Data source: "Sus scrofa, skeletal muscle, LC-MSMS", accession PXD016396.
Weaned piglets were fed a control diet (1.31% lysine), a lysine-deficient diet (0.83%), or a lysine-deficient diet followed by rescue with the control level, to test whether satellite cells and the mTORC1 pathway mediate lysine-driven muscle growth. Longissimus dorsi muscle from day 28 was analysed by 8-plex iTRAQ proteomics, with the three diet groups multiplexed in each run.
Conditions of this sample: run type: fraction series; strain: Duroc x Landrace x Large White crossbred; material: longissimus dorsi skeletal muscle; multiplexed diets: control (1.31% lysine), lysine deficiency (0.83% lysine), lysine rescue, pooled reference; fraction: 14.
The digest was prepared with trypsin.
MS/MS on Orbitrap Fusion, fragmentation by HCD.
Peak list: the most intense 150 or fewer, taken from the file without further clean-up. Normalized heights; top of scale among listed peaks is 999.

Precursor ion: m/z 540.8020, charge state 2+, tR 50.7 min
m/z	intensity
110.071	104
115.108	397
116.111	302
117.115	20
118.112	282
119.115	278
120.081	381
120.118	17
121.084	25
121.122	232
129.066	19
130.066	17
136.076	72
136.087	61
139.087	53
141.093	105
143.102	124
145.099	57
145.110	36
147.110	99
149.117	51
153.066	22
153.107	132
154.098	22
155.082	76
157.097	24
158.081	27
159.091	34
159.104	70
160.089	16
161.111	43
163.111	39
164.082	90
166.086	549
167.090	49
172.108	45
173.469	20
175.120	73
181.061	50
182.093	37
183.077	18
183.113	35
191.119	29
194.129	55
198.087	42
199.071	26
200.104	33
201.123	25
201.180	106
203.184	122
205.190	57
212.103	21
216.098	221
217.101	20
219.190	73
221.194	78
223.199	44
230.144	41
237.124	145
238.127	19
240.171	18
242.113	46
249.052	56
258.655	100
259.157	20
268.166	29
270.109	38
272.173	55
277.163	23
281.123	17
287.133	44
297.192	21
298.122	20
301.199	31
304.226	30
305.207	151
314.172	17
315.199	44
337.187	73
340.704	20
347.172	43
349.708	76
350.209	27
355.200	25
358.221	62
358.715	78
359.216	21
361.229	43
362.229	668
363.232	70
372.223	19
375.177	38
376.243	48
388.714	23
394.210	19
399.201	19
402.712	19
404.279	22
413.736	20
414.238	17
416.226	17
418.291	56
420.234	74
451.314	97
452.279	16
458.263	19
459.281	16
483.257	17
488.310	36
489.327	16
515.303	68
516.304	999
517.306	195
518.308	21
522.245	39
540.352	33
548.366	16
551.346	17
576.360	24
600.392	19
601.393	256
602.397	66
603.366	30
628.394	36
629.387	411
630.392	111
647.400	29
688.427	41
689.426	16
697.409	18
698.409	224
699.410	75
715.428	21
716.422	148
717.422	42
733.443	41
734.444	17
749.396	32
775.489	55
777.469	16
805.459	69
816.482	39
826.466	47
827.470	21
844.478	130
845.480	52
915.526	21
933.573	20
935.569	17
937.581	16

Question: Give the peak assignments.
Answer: 166.09 y1 +F; 237.12 y2 +A; 362.23 b1 +(+304.21)-G; 459.28 b2 +P; 516.30 b3 +G; 629.39 b4 +L; 716.42 b5 +S; 844.48 b6 +Q; 915.53 b7 +A; 347.17 y3-H2O; 698.41 b5-H2O; 826.47 b6-H2O; 488.31 a3; 601.39 a4; 688.43 a5; 816.48 a6; 155.08 int. PG; 172.11 int. QA-CO; 183.11 int. LS-H2O; 198.09 int. SQ-H2O; 200.10 int. QA; 201.12 int. LS; 216.10 int. SQ; 268.17 int. PGL; 287.13 int. SQA; 483.26 int. PGLSQ; 115.11 tag reporter; 116.11 tag reporter; 117.12 tag reporter; 118.11 tag reporter; 119.12 tag reporter; 120.12 tag reporter; 121.12 tag reporter; 167.09 y1 isotope; 217.10 int. SQ isotope; 238.13 y2 isotope; 363.23 b1 isotope; 517.31 b3 isotope; 518.31 b3 2nd isotope; 602.40 a4 isotope; 630.39 b4 isotope; 689.43 a5 isotope; 699.41 b5-H2O isotope; 717.42 b5 isotope; 827.47 b6-H2O isotope; 845.48 b6 isotope

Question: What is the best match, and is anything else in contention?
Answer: (+304.21)-GPGLSQAF, near certain, 99%

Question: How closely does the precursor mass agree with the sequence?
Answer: The calculated m/z equals 540.8032; accordingly, the error equals -2.2 ppm.